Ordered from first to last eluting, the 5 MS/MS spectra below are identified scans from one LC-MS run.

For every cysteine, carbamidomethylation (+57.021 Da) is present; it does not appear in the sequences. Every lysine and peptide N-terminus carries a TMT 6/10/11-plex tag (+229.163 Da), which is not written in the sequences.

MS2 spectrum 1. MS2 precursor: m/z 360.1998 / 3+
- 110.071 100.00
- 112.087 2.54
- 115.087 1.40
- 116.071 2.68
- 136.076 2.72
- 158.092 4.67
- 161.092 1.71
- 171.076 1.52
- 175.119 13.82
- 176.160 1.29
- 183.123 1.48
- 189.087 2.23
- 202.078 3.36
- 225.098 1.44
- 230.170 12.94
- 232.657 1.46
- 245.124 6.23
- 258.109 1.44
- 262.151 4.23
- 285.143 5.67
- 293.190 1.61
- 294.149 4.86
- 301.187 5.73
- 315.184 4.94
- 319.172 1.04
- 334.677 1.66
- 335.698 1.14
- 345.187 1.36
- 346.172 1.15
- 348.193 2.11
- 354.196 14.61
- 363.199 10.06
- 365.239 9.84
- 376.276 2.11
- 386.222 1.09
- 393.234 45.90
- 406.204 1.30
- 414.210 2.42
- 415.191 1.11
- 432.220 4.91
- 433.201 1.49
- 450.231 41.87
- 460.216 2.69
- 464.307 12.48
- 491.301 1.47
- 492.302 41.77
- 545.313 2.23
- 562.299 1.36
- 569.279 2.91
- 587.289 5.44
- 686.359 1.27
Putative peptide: YVHSTSR (confidence 0.98)
Elemental formula: C44[13C]4H76N13[15N]O14
Backbone bonds with an ion: 6 of 6
Peak assignments:
- 110.071 100.00 "H immonium"
- 112.087 2.54 "R-NH3 immonium"
- 115.087 1.40 "none"
- 116.071 2.68 "none"
- 136.076 2.72 "Y immonium"
- 158.092 4.67 "y1-NH3+"
- 161.092 1.71 "int ST-CO"
- 171.076 1.52 "int ST-H2O"
- 175.119 13.82 "y1+"
- 176.160 1.29 "none"
- 183.123 1.48 "none"
- 189.087 2.23 "int ST"
- 202.078 3.36 "none"
- 225.098 1.44 "int HS"
- 230.170 12.94 "whole tag"
- 232.657 1.46 "none"
- 245.124 6.23 "y2-NH3+"
- 258.109 1.44 "none"
- 262.151 4.23 "y2+"
- 285.143 5.67 "y5-H2O++"
- 293.190 1.61 "none"
- 294.149 4.86 "y5++"
- 301.187 5.73 "none"
- 315.184 4.94 "b3++"
- 319.172 1.04 "none"
- 334.677 1.66 "y6-H2O++"
- 335.698 1.14 "none"
- 345.187 1.36 "y3-H2O+"
- 346.172 1.15 "y3-NH3+"
- 348.193 2.11 "none"
- 354.196 14.61 "prec-H2O+++"
- 363.199 10.06 "y3+"
- 365.239 9.84 "a1+"
- 376.276 2.11 "none"
- 386.222 1.09 "none"
- 393.234 45.90 "b1+"
- 406.204 1.30 "none"
- 414.210 2.42 "none"
- 415.191 1.11 "none"
- 432.220 4.91 "y4-H2O+"
- 433.201 1.49 "y4-NH3+"
- 450.231 41.87 "y4+"
- 460.216 2.69 "none"
- 464.307 12.48 "a2+"
- 491.301 1.47 "none"
- 492.302 41.77 "b2+"
- 545.313 2.23 "none"
- 562.299 1.36 "none"
- 569.279 2.91 "y5-H2O+"
- 587.289 5.44 "y5+"
- 686.359 1.27 "y6+"

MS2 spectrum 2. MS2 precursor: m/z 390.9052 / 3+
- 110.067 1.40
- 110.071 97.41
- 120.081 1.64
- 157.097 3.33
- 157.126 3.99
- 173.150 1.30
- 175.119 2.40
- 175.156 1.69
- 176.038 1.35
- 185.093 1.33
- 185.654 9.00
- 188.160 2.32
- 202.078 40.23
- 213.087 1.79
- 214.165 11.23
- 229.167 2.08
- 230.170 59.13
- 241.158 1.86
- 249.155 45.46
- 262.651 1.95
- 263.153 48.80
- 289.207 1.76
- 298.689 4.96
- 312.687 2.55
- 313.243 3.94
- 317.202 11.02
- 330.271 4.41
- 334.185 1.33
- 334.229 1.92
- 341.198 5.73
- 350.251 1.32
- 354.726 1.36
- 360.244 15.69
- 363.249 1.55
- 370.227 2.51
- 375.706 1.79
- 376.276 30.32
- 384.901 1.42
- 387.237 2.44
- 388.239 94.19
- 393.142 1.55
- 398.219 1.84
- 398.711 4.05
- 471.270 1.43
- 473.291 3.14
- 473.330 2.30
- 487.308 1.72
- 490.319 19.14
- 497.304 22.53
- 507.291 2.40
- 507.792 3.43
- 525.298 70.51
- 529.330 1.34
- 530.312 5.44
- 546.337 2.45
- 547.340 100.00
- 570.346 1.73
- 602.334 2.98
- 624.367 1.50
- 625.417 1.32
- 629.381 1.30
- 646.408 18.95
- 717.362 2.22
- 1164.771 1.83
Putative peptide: SAHVGNK (confidence 0.95)
Elemental formula: C45[13C]8H89N13[15N]2O14
Backbone bonds with an ion: 6 of 6
Peak assignments:
- 110.067 1.40 "none"
- 110.071 97.41 "H immonium"
- 120.081 1.64 "none"
- 157.097 3.33 "int VG"
- 157.126 3.99 "none"
- 173.150 1.30 "none"
- 175.119 2.40 "none"
- 175.156 1.69 "none"
- 176.038 1.35 "none"
- 185.093 1.33 "none"
- 185.654 9.00 "none"
- 188.160 2.32 "none"
- 202.078 40.23 "none"
- 213.087 1.79 "none"
- 214.165 11.23 "none"
- 229.167 2.08 "none"
- 230.170 59.13 "whole tag"
- 241.158 1.86 "none"
- 249.155 45.46 "none"
- 262.651 1.95 "none"
- 263.153 48.80 "b3++"
- 289.207 1.76 "a1+"
- 298.689 4.96 "none"
- 312.687 2.55 "b4++"
- 313.243 3.94 "none"
- 317.202 11.02 "b1+"
- 330.271 4.41 "none"
- 334.185 1.33 "none"
- 334.229 1.92 "none"
- 341.198 5.73 "b5++"
- 350.251 1.32 "none"
- 354.726 1.36 "none"
- 360.244 15.69 "a2+"
- 363.249 1.55 "none"
- 370.227 2.51 "b2-H2O+"
- 375.706 1.79 "none"
- 376.276 30.32 "y1+"
- 384.901 1.42 "prec-H2O+++"
- 387.237 2.44 "none"
- 388.239 94.19 "b2+"
- 393.142 1.55 "none"
- 398.219 1.84 "b6++"
- 398.711 4.05 "none"
- 471.270 1.43 "none"
- 473.291 3.14 "y2-NH3+"
- 473.330 2.30 "none"
- 487.308 1.72 "none"
- 490.319 19.14 "y2+"
- 497.304 22.53 "a3+"
- 507.291 2.40 "b3-H2O+"
- 507.792 3.43 "none"
- 525.298 70.51 "b3+"
- 529.330 1.34 "y3-H2O+"
- 530.312 5.44 "y3-NH3+"
- 546.337 2.45 "none"
- 547.340 100.00 "y3+"
- 570.346 1.73 "none"
- 602.334 2.98 "none"
- 624.367 1.50 "b4+"
- 625.417 1.32 "none"
- 629.381 1.30 "y4-NH3+"
- 646.408 18.95 "y4+"
- 717.362 2.22 "none"
- 1164.771 1.83 "none"

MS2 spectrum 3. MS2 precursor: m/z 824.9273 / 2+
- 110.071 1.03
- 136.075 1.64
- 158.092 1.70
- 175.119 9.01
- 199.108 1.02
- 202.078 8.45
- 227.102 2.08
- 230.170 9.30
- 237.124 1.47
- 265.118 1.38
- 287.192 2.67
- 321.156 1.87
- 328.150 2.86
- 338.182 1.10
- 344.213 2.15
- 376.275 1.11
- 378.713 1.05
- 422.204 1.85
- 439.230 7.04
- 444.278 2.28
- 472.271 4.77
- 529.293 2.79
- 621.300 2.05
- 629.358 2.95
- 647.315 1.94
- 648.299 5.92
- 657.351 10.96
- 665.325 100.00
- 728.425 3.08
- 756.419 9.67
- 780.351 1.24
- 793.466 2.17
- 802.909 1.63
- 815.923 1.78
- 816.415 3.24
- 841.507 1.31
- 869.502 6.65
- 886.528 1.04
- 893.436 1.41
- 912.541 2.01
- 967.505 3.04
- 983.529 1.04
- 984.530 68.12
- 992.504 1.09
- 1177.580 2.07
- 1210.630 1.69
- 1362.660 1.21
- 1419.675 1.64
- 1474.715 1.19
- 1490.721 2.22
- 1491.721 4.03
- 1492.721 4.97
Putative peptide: GGQGQVLDPETYR (confidence 0.99)
Elemental formula: C68[13C]4H114N19[15N]O24
Backbone bonds with an ion: 11 of 12
Peak assignments:
- 110.071 1.03 "none"
- 136.075 1.64 "Y immonium"
- 158.092 1.70 "y1-NH3+"
- 175.119 9.01 "y1+"
- 199.108 1.02 "int PE-CO"
- 202.078 8.45 "none"
- 227.102 2.08 "int PE"
- 230.170 9.30 "whole tag"
- 237.124 1.47 "int TY-CO"
- 265.118 1.38 "int TY"
- 287.192 2.67 "b1+"
- 321.156 1.87 "y2-NH3+"
- 328.150 2.86 "int PET"
- 338.182 1.10 "y2+"
- 344.213 2.15 "b2+"
- 376.275 1.11 "none"
- 378.713 1.05 "none"
- 422.204 1.85 "y3-NH3+"
- 439.230 7.04 "y3+"
- 444.278 2.28 "a3+"
- 472.271 4.77 "b3+"
- 529.293 2.79 "b4+"
- 621.300 2.05 "none"
- 629.358 2.95 "a5+"
- 647.315 1.94 "y5-H2O+"
- 648.299 5.92 "y5-NH3+"
- 657.351 10.96 "b5+"
- 665.325 100.00 "y5+"
- 728.425 3.08 "a6+"
- 756.419 9.67 "b6+"
- 780.351 1.24 "y6+"
- 793.466 2.17 "none"
- 802.909 1.63 "none"
- 815.923 1.78 "prec-H2O++"
- 816.415 3.24 "prec-NH3++"
- 841.507 1.31 "a7+"
- 869.502 6.65 "b7+"
- 886.528 1.04 "none"
- 893.436 1.41 "y7+"
- 912.541 2.01 "none"
- 967.505 3.04 "b8-NH3+"
- 983.529 1.04 "none"
- 984.530 68.12 "b8+"
- 992.504 1.09 "y8+"
- 1177.580 2.07 "y10+"
- 1210.630 1.69 "b10+"
- 1362.660 1.21 "y12+"
- 1419.675 1.64 "none"
- 1474.715 1.19 "none"
- 1490.721 2.22 "none"
- 1491.721 4.03 "none"
- 1492.721 4.97 "none"

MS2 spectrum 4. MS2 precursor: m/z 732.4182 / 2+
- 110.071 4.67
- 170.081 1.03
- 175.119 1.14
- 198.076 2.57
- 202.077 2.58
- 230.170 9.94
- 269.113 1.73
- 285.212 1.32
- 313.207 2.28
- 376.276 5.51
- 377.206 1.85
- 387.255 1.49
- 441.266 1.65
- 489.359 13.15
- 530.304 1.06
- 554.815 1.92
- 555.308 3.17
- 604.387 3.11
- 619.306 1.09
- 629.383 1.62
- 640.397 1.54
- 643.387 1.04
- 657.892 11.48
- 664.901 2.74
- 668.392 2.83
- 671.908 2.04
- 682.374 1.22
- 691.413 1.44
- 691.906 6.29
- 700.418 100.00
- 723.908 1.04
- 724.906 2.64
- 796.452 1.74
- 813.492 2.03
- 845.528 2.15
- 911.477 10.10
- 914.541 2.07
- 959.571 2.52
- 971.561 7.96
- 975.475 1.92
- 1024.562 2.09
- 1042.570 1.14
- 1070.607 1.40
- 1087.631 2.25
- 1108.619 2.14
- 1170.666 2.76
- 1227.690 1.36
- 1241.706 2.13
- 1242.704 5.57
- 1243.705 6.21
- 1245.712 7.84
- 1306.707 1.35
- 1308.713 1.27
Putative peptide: M[Oxidation]QNIQDLK (confidence 0.90)
Elemental formula: C57[13C]8H112N14[15N]2O19S
Backbone bonds with an ion: 6 of 7
Peak assignments:
- 110.071 4.67 "none"
- 170.081 1.03 "none"
- 175.119 1.14 "none"
- 198.076 2.57 "none"
- 202.077 2.58 "none"
- 230.170 9.94 "whole tag"
- 269.113 1.73 "none"
- 285.212 1.32 "none"
- 313.207 2.28 "none"
- 376.276 5.51 "y1+"
- 377.206 1.85 "b1+"
- 387.255 1.49 "none"
- 441.266 1.65 "b2-CH4SO+"
- 489.359 13.15 "y2+"
- 530.304 1.06 "none"
- 554.815 1.92 "none"
- 555.308 3.17 "b3-CH4SO+"
- 604.387 3.11 "y3+"
- 619.306 1.09 "b3+"
- 629.383 1.62 "none"
- 640.397 1.54 "none"
- 643.387 1.04 "none"
- 657.892 11.48 "none"
- 664.901 2.74 "none"
- 668.392 2.83 "b4-CH4SO+"
- 671.908 2.04 "none"
- 682.374 1.22 "none"
- 691.413 1.44 "none"
- 691.906 6.29 "none"
- 700.418 100.00 "prec-CH4SO++"
- 723.908 1.04 "prec-NH3++"
- 724.906 2.64 "none"
- 796.452 1.74 "b5-CH4SO+"
- 813.492 2.03 "none"
- 845.528 2.15 "y5+"
- 911.477 10.10 "b6-CH4SO+"
- 914.541 2.07 "none"
- 959.571 2.52 "y6+"
- 971.561 7.96 "none"
- 975.475 1.92 "b6+"
- 1024.562 2.09 "b7-CH4SO+"
- 1042.570 1.14 "none"
- 1070.607 1.40 "y7-NH3+"
- 1087.631 2.25 "y7+"
- 1108.619 2.14 "none"
- 1170.666 2.76 "none"
- 1227.690 1.36 "none"
- 1241.706 2.13 "none"
- 1242.704 5.57 "none"
- 1243.705 6.21 "none"
- 1245.712 7.84 "none"
- 1306.707 1.35 "none"
- 1308.713 1.27 "none"

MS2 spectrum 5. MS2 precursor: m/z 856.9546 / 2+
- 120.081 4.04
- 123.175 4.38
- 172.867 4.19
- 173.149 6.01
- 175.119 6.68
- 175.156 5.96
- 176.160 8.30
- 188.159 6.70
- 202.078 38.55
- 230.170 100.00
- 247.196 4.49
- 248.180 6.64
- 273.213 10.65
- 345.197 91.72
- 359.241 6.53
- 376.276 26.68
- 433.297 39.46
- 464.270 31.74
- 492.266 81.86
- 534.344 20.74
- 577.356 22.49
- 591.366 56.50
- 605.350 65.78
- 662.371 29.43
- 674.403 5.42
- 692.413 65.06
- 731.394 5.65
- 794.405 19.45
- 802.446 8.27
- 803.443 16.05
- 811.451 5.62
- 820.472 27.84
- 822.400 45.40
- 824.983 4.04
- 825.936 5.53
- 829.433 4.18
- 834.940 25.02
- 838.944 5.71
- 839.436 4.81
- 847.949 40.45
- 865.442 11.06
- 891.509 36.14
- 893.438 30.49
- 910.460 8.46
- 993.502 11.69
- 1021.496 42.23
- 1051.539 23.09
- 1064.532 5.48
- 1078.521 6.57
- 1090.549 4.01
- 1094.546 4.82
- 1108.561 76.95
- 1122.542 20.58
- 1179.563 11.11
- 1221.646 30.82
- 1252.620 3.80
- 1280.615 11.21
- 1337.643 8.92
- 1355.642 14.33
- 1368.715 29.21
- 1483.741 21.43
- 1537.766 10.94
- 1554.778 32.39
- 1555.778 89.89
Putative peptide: DFLGCAQTGTGK (confidence 0.99)
Elemental formula: C68[13C]8H123N17[15N]2O23S
Backbone bonds with an ion: 11 of 11
Peak assignments:
- 120.081 4.04 "F immonium"
- 123.175 4.38 "none"
- 172.867 4.19 "none"
- 173.149 6.01 "none"
- 175.119 6.68 "none"
- 175.156 5.96 "none"
- 176.160 8.30 "none"
- 188.159 6.70 "none"
- 202.078 38.55 "none"
- 230.170 100.00 "whole tag"
- 247.196 4.49 "none"
- 248.180 6.64 "none"
- 273.213 10.65 "none"
- 345.197 91.72 "b1+"
- 359.241 6.53 "none"
- 376.276 26.68 "y1+"
- 433.297 39.46 "y2+"
- 464.270 31.74 "a2+"
- 492.266 81.86 "b2+"
- 534.344 20.74 "y3+"
- 577.356 22.49 "a3+"
- 591.366 56.50 "y4+"
- 605.350 65.78 "b3+"
- 662.371 29.43 "b4+"
- 674.403 5.42 "y5-H2O+"
- 692.413 65.06 "y5+"
- 731.394 5.65 "none"
- 794.405 19.45 "a5+"
- 802.446 8.27 "none"
- 803.443 16.05 "y6-NH3+"
- 811.451 5.62 "none"
- 820.472 27.84 "y6+"
- 822.400 45.40 "b5+"
- 824.983 4.04 "none"
- 825.936 5.53 "none"
- 829.433 4.18 "none"
- 834.940 25.02 "none"
- 838.944 5.71 "none"
- 839.436 4.81 "none"
- 847.949 40.45 "prec-H2O++"
- 865.442 11.06 "a6+"
- 891.509 36.14 "y7+"
- 893.438 30.49 "b6+"
- 910.460 8.46 "none"
- 993.502 11.69 "a7+"
- 1021.496 42.23 "b7+"
- 1051.539 23.09 "y8+"
- 1064.532 5.48 "none"
- 1078.521 6.57 "none"
- 1090.549 4.01 "y9-H2O+"
- 1094.546 4.82 "a8+"
- 1108.561 76.95 "y9+"
- 1122.542 20.58 "b8+"
- 1179.563 11.11 "b9+"
- 1221.646 30.82 "y10+"
- 1252.620 3.80 "a10+"
- 1280.615 11.21 "b10+"
- 1337.643 8.92 "b11+"
- 1355.642 14.33 "none"
- 1368.715 29.21 "y11+"
- 1483.741 21.43 "none"
- 1537.766 10.94 "none"
- 1554.778 32.39 "none"
- 1555.778 89.89 "none"

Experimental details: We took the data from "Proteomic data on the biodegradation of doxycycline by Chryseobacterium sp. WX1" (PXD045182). Organism of origin: Chryseobacterium sp. P567. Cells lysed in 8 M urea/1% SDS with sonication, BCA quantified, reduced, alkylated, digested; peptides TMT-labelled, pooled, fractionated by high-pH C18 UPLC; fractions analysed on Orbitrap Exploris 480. The peptides come from proteins digested with trypsin. Spectra from Orbitrap Exploris 480, fragmentation method HCD.